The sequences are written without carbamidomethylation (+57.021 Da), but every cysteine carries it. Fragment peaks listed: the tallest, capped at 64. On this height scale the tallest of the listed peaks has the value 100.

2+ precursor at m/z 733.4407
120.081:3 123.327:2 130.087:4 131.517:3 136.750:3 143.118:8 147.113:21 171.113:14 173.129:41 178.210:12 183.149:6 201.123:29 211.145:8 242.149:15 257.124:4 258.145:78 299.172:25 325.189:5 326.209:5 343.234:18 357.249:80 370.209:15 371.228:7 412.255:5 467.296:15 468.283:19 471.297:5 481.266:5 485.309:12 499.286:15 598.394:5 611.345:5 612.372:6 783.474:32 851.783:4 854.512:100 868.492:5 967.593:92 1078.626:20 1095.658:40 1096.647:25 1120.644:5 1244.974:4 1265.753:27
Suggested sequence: SLGLQIANALQPIK
Confidence: 0.99
Formula: C66H116N18O19
Precursor mass error: +0.3 ppm
Intensity explained: 91%
Cleavages seen: 10 of 13
Protein: Ubiquinone biosynthesis monooxygenase COQ6, mitochondrial (LOC113499099, A0A7E5W401)
Protein positions: 454-467
Species: Trichoplusia ni
Observed mass: 1464.867 Da
Residues whose order the peaks leave open: S1-L2, N8-A9, P12-I13
Peaks accounted for: {"130.087": "y1-NH3", "143.118": "int LG-CO", "147.113": "y1", "171.113": "int LG", "173.129": "a2", "183.149": "int PI-CO", "201.123": "b2", "211.145": "int PI", "242.149": "int LQ", "257.124": "int ANA", "258.145": "b3", "299.172": "int GLQ", "343.234": "a4", "357.249": "y3", "370.209": "int IANA", "371.228": "b4", "412.255": "int LGLQ", "467.296": "y4-H2O", "468.283": "y4-NH3", "471.297": "a5", "485.309": "y4", "499.286": "b5", "598.394": "y5", "612.372": "b6", "783.474": "y7", "854.512": "y8", "868.492": "b9", "967.593": "y9", "1078.626": "y10-NH3", "1095.658": "y10", "1265.753": "y12"}

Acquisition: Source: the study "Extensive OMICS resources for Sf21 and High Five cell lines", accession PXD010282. The study covers Spodoptera frugiperda and Trichoplusia ni. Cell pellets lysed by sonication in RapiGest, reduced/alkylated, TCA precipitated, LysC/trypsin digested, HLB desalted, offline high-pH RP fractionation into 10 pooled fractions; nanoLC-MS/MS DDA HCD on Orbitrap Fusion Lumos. Recorded for this sample: strain: High Five; material: cells; extract: tryptic peptides, high pH reversed-phase prefractionated; method: MaxQuant Andromeda peak list, HCD FTMS. Protease for the digest: trypsin. Fragment peaks have been charge-reduced to 1+ wherever their charge could be determined.